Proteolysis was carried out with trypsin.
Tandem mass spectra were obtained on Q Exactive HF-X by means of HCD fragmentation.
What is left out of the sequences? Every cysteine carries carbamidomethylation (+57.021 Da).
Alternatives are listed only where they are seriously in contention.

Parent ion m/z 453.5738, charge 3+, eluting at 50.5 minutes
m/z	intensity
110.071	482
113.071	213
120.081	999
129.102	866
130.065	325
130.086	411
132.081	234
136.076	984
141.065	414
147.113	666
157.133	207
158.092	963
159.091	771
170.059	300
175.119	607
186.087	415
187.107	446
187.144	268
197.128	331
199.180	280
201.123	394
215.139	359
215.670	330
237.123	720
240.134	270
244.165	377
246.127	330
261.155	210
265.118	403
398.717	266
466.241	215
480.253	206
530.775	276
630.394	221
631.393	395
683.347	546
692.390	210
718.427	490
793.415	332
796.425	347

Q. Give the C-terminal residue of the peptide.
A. Lysine, written K.

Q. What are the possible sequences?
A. NALTYIGHDINK, 99%

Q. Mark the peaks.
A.
m/z 110.071: imm(H)
m/z 129.102: y1-H2O
m/z 130.086: y1-NH3
m/z 136.076: imm(Y)
m/z 147.113: y1
m/z 158.092: a2
m/z 186.087: b2
m/z 261.155: y2
m/z 398.717: y7(2+)
m/z 480.253: y8(2+)
m/z 530.775: y9(2+)
m/z 683.347: y6
m/z 796.425: y7

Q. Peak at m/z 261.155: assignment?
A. m/z 261.155 is labelled y2, which refers to the last 2 residues (NK), charge 1+.

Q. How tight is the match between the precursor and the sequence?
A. Compared with the calculated m/z (453.5736), the error amounts to +0.4 ppm.